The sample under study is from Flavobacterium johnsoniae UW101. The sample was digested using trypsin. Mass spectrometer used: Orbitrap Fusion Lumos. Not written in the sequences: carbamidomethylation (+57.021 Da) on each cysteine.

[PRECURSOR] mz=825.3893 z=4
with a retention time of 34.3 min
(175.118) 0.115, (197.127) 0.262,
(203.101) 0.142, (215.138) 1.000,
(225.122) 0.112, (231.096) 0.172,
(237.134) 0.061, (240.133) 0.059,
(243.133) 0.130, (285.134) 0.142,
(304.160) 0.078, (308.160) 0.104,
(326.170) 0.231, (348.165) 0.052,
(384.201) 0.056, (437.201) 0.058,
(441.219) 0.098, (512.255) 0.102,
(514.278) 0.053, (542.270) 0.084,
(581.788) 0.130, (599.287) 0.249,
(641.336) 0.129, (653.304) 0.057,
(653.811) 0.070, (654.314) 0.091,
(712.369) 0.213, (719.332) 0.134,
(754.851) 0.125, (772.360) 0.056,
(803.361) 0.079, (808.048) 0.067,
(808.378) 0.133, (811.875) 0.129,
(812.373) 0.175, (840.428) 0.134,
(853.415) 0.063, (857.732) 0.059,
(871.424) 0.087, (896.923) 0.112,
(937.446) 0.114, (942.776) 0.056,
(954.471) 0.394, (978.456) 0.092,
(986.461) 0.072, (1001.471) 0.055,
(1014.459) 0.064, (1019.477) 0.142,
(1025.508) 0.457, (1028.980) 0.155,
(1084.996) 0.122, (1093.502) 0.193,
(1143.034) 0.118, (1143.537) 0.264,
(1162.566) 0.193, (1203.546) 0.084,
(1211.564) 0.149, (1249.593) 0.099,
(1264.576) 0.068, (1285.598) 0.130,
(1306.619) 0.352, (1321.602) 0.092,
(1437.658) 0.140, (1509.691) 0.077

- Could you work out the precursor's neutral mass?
  3297.528 Da = 4 × (m/z − 1.00728).

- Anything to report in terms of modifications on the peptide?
  No, none to report.

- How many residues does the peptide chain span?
  Peptide length = 30 residues.

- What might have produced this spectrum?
  1) EITEGSIFHVETYGLNAMGSHANQLSAHER | high, 99%

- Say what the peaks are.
  175.118 [y1], 203.101 [internal TE-CO], 215.138 [a2], 225.122 [b2-H2O], 231.096 [internal TE], 237.134 [internal HV], 243.133 [b2], 285.134 [internal FH], 304.160 [y2], 326.170 [b3-H2O], 384.201 [internal FHV], 441.219 [y3], 512.255 [y4], 581.788 [y10++], 599.287 [y5], 653.811 [y12++], 654.314 [y12++ isotope], 712.369 [y6], 719.332 [y13++], 754.851 [y14++], 803.361 [y15-NH3++], 808.048 [y22+++], 808.378 [y22+++ isotope], 811.875 [y15++], 812.373 [y15++ isotope], 840.428 [y7], 896.923 [y17++], 937.446 [y8-NH3], 942.776 [y26+++], 954.471 [y8], 978.456 [y18++], 1019.477 [y28+++], 1025.508 [y9], 1028.980 [y19++], 1084.996 [y20-NH3++], 1093.502 [y20++], 1143.034 [y21++], 1143.537 [y21++ isotope], 1162.566 [y10], 1211.564 [y22++], 1249.593 [y11], 1306.619 [y12], 1437.658 [y13]

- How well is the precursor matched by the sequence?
  The m/z calculates to 825.3941, so the error is -5.8 ppm.